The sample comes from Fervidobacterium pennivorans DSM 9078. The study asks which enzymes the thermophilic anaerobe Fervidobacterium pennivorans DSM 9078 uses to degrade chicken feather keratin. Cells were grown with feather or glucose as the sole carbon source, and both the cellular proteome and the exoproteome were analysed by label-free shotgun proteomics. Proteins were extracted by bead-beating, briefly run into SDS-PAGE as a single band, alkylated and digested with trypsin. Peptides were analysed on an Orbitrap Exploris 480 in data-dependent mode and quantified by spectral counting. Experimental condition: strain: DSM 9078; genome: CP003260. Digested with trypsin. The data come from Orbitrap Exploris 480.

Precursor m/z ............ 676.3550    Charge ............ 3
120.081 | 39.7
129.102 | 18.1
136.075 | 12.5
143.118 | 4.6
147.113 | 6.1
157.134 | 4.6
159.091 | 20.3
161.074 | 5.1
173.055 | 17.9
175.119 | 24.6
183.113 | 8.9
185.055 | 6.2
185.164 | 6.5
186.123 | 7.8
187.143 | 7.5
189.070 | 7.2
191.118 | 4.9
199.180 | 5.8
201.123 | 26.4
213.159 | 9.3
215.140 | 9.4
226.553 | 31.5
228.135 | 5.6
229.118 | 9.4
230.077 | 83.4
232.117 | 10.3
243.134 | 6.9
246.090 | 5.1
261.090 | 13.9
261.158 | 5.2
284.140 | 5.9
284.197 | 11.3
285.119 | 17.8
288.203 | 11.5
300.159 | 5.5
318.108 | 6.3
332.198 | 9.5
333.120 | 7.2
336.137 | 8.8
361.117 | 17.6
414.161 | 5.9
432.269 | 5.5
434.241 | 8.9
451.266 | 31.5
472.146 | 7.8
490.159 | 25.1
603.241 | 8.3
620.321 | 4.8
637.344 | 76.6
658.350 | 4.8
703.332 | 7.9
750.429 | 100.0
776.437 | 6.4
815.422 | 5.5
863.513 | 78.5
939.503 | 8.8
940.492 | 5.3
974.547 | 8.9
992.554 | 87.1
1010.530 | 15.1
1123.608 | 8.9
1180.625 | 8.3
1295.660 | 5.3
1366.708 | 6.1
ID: EVAFTLADGIAYVEAAMKK [fairly high, 95%]
PTMs: none
Elemental formula: C92H147N21O28S
Error: -0.7 ppm
Explained intensity: 17%
Bonds covered: 10 of 18
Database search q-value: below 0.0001
Protein's organism: Fervidobacterium pennivorans
Neutral mass: 2026.043 Da
Peptide ends: one end was not made by the enzyme
Fragment ions:
* 120.081 = immonium F
* 201.123 = a2
* 129.102 = y1-H2O
* 1010.530 = y9
* 136.075 = immonium Y
* 229.118 = b2
* 1123.608 = y10
* 939.503 = y8
* 1180.625 = y11
* 776.437 = y7
* 1366.708 = y13
* 147.113 = y1
* 300.159 = b3
* 940.492 = y18-H2O(2+)
* 1295.660 = y12